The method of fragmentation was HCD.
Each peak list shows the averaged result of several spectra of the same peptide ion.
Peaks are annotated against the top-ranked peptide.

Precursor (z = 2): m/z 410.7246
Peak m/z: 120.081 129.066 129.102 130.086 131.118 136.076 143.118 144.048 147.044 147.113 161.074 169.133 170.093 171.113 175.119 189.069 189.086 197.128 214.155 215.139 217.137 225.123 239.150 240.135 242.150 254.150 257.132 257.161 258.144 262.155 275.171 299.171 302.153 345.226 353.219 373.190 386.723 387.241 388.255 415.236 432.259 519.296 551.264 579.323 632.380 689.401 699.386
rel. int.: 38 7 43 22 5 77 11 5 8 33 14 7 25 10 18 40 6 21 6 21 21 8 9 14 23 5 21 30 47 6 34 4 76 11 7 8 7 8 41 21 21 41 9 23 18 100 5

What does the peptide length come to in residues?
The peptide is 7 residues long.

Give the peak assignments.
y1-H2O (129.102), y1-NH3 (130.086), GL-CO internal (143.118), y1 (147.113), a2 (161.074), GL internal (171.113), b2 (189.069), LQ-CO internal (214.155), LQ internal (242.150), y2-H2O (257.161), y2-NH3 (258.144), y2 (275.171), b3 (302.153), MLQ internal (373.190), y3 (388.255), GLML internal (415.236), y4 (519.296), y5 (632.380), y6 (689.401)

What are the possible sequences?
MGLMLQK
Match probability: 99%
Lower-ranked matches: none close

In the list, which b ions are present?
b2 and b3.

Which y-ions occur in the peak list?
y1, y2, y3, y4, y5 and y6.

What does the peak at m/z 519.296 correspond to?
The ion y4 gives the peak at m/z 519.296; it corresponds to the last 4 residues (MLQK), charge 1+.